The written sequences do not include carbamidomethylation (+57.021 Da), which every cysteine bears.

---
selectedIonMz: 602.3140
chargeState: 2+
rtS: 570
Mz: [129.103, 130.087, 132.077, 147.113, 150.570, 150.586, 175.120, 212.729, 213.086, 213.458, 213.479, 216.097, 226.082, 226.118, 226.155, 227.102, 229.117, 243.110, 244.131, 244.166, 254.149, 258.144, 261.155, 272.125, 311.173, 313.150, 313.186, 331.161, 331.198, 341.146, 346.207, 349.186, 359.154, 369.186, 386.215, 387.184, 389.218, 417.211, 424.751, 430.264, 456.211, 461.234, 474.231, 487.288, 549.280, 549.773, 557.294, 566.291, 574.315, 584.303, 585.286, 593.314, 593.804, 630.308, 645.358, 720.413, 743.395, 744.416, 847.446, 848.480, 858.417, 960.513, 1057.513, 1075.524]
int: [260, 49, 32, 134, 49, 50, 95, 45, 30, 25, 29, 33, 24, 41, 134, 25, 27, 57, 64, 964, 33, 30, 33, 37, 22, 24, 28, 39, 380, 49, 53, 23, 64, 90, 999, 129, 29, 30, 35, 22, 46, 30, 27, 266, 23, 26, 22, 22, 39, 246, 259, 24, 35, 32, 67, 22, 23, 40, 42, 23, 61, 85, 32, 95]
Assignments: 129.103 (y_1-H2O) | 147.113 (y_1) | 1075.524 (y_10) | 960.513 (y_9) | 645.358 (y_6) | 244.131 (b_2) | 858.417 (b_8) | 346.207 (y_3) | 130.087 (y_1-NH3) | 226.118 (b_2-H2O) | 744.416 (y_7) | 574.315 (y_5) | 331.161 (b_3) | 593.804 (prec-NH3++) | 1057.513 (b_10) | 630.308 (b_6) | 258.144 (y_2-NH3) | 461.234 (y_4) | 227.102 (b_2-NH3) | 593.314 (prec-H2O++) | 313.150 (b_3-H2O) | 743.395 (b_7) | 557.294 (y_5-NH3)
Proposed peptide: KDSEVALDAQK, probability 99%
PTMs: none
Chemical formula: C50H86N14O20
Theoretical neutral mass: 1202.6143 Da
Mass error: -0.7 ppm
Cleavages seen: 9 of 10
From protein: Leucine-rich PPR motif-containing protein, mitochondrial (lrpprc, A0A8N1TT16)
Taxon: Danio rerio
Measured neutral mass: 1202.613 Da
Order taken from the database: A9-Q10

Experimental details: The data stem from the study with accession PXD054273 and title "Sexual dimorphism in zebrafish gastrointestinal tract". Species: Danio rerio. Recorded for this sample: material: gastrointestinal tract. Protein digestion was performed with trypsin. For these measurements the instrument was Q Exactive HF and fragmentation was done by HCD.